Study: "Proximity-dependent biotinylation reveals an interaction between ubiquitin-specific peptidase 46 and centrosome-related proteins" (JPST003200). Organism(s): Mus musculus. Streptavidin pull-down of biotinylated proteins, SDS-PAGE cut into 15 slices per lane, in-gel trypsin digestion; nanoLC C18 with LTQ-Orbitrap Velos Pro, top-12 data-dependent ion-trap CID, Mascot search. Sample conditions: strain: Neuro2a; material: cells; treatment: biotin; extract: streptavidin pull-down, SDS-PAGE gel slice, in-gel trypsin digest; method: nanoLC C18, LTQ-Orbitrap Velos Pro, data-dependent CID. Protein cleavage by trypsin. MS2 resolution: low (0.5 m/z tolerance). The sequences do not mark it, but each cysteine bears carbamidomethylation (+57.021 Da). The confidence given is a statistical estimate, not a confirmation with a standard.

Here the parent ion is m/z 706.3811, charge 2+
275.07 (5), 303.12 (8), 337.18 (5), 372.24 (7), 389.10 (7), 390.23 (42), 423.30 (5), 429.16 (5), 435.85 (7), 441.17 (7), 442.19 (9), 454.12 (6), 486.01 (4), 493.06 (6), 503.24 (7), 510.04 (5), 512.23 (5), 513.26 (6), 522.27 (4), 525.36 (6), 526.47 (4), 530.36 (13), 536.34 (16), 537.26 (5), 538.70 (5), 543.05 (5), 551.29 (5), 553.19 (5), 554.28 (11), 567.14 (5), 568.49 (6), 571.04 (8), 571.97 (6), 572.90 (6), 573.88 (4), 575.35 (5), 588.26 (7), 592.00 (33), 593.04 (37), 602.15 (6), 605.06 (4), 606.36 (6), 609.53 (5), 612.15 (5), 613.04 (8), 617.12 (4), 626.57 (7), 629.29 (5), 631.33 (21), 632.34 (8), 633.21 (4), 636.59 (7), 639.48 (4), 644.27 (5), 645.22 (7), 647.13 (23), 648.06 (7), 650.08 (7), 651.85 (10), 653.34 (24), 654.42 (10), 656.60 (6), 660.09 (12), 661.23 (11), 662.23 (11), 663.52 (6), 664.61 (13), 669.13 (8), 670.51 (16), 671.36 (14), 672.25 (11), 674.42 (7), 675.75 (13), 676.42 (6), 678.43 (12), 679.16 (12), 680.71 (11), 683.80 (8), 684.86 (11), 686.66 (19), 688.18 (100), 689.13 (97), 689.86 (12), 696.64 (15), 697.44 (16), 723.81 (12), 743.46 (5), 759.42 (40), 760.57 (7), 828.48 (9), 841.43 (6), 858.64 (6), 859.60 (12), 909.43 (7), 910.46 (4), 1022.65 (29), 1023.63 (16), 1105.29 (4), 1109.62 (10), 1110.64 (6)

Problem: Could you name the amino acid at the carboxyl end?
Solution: R, that is, arginine.

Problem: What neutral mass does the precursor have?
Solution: Applying (m/z − 1.00728) × 2 yields 1410.748 Da.

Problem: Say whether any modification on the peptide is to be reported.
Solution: Yes, record cyclisation to pyroglutamate on the N-terminus.

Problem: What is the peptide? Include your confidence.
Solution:
1. (pyro)-QLESLVQQLSQR	99%

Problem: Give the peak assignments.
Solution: y2 = 303.12, b3-NH3 = 337.18, y3-H2O = 372.24, y3 = 390.23, b4 = 441.17, y4 = 503.24, b5-H2O = 536.34, b5 = 554.28, y5 = 631.33, y5 isotope = 632.34, b6 = 653.34, b6 isotope = 654.42, precursor-H2O++ = 697.44, y6 = 759.42, y6 isotope = 760.57, y7-NH3 = 841.43, b8 = 909.43, b8 isotope = 910.46, b9 = 1022.65, b9 isotope = 1023.63, b10 = 1109.62, b10 isotope = 1110.64

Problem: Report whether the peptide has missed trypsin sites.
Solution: None were missed.

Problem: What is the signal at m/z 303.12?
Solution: m/z 303.12 is labelled y2, which refers to the last 2 residues (QR), charge 1+.

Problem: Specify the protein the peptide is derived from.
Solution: HAUS augmin-like complex subunit 3 (Haus3, Q8QZX2), residues 404 to 415.